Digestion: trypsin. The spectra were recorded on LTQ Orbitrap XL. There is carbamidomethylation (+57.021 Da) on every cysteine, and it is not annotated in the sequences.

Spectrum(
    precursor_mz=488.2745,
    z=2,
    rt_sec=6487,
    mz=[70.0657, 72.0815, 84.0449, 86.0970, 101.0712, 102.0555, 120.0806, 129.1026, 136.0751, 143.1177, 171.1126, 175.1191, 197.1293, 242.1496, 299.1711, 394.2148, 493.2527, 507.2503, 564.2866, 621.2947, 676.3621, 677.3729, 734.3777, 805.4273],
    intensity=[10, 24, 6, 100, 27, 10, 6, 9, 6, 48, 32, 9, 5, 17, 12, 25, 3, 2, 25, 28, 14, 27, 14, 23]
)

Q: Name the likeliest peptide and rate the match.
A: AVQLANFGR
Assignment confidence: 90%

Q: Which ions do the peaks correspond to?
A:
| m/z | ion |
|---|---|
| 72.0815 | imm V |
| 84.0449 | imm Q-NH3 |
| 86.0970 | imm L/I |
| 101.0712 | imm Q |
| 120.0806 | imm F |
| 143.1177 | a2 |
| 171.1126 | b2 |
| 175.1191 | y1 |
| 242.1496 | int. QL |
| 299.1711 | b3 |
| 493.2527 | y4 |
| 564.2866 | y5 |
| 677.3729 | y6 |
| 805.4273 | y7 |

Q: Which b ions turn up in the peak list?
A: b2 and b3.

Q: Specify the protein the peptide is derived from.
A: Gamma-glutamylcyclotransferase AIG2-like domain-containing protein (PP_5724, A0A140FWS9), residues 21 to 29.